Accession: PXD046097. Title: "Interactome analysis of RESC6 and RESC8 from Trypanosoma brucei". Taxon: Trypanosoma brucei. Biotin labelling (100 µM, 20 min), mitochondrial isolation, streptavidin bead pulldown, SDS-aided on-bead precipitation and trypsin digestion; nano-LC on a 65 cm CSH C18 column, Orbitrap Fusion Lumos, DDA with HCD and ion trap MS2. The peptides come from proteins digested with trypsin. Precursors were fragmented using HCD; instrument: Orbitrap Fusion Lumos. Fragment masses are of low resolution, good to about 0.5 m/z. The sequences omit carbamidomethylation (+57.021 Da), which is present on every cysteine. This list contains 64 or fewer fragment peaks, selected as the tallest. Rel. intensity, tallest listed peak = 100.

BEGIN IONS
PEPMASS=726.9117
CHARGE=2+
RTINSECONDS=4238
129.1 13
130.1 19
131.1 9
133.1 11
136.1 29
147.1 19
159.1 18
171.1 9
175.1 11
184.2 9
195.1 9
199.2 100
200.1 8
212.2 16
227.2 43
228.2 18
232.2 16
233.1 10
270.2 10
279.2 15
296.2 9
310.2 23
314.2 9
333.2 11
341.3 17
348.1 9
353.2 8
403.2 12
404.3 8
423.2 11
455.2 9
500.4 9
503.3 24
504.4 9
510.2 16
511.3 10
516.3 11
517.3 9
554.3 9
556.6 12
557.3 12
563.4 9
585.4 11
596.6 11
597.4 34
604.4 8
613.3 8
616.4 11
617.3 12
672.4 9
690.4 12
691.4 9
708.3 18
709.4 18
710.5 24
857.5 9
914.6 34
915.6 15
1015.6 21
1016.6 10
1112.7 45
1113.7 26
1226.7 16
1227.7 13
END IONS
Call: LINPTGFLSSIYK - secure, 99%
Theoretical neutral mass: 1451.8024 Da | Precursor error: +4.4 ppm | Share of listed intensity explained: 50% | Bond coverage: 11 of 12 | Protein: Squalene monooxygenase (Tb11.02.0780, Q386I4) | Protein positions: 546-558 | Taxon: Trypanosoma brucei | Precursor neutral mass: 1451.809 Da
Assigned peaks: y1-H2O (129.1); Y immonium (136.1); y1 (147.1); a2 (199.2); b2 (227.2); y2 (310.2); b3 (341.3); y3 (423.2); y4 (510.2); y5 (597.4); y6 (710.5); y7 (857.5); y8 (914.6); y8 M+1 (915.6); y9 (1015.6); y9 M+1 (1016.6); y10 (1112.7); y10 M+1 (1113.7); y11 (1226.7); y11 M+1 (1227.7)